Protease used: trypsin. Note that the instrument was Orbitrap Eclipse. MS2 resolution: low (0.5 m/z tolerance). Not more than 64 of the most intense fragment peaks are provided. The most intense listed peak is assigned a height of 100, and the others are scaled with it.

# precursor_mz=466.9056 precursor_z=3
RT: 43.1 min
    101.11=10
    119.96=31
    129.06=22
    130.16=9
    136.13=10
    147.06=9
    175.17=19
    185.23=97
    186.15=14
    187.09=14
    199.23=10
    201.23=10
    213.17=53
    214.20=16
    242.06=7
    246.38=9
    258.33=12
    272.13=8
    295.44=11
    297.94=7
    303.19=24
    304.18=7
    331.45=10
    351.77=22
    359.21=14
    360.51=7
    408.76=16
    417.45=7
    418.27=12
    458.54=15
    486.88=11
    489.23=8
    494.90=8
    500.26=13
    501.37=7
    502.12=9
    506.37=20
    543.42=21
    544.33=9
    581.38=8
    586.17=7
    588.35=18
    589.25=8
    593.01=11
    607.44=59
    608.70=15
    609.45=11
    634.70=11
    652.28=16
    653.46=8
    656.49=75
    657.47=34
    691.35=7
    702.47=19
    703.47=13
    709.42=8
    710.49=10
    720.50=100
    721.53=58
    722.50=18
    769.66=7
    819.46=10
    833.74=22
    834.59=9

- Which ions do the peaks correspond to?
  119.96 -> immonium F, 175.17 -> y1, 303.19 -> y2, 418.27 -> y3, 543.42 -> b5, 544.33 -> b5 M+1, 593.01 -> y10(2+), 652.28 -> y5, 653.46 -> y5 M+1, 691.35 -> y6-H2O, 709.42 -> y6

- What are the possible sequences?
  VDKTVFGSFDQR
Assignment confidence: 99%

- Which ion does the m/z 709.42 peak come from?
  Ion y6 is the peak at m/z 709.42: the last 6 residues (GSFDQR), charge 1+.

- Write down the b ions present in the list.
  b5.

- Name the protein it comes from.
  Glycerophosphodiester phosphodiesterase family protein (TGME49_256090, S8F6R9), residues 198 to 209.

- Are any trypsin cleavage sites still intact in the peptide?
  The peptide has 1, after K3.